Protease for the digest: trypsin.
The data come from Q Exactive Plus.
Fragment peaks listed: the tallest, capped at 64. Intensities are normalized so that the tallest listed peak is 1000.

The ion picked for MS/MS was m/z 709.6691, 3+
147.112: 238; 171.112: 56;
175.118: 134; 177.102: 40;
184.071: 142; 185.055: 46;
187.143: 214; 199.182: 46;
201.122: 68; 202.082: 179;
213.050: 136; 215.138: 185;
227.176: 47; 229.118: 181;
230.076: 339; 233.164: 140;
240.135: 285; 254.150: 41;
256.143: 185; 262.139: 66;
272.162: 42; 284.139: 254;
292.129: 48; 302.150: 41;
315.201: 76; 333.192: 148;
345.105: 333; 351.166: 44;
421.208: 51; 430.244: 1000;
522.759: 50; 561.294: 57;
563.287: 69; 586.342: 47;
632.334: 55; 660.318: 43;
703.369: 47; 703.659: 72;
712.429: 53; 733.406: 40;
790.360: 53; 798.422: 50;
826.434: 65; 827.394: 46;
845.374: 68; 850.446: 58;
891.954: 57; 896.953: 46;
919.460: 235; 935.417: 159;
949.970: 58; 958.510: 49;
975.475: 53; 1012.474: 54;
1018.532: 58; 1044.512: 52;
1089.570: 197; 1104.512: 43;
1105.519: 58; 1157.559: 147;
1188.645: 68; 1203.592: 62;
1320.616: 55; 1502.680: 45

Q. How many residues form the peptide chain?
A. 20 residues.

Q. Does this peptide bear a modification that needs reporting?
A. None.

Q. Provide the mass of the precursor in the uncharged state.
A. 2125.985 Da, found by subtracting 1.00728 from the m/z and multiplying the difference by 3.

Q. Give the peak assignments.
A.
- 147.11: y1 +K
- 333.19: y2 +W
- 430.24: y3 +P
- 586.34: y5 +GV
- 919.46: y8 +GFE
- 1018.53: y9 +V
- 1089.57: y10 +A
- 1188.65: y11 +V
- 826.43: y16^2
- 891.95: y17^2 +M
- 230.08: b2 +ND
- 345.11: b3 +D
- 213.05: b2-NH3
- 202.08: a2
- 703.66: parent-H2O^3
- 171.11: internal-VA
- 254.15: internal-GVP
- 256.14: internal-PW-CO
- 284.14: internal-PW

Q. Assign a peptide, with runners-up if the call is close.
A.
1. NDDMGPTAHVAVGFEGVPWK [0.99]

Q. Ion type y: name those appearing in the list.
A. y1, y2, y3, y5, y8, y9, y10, y11, y16 and y17.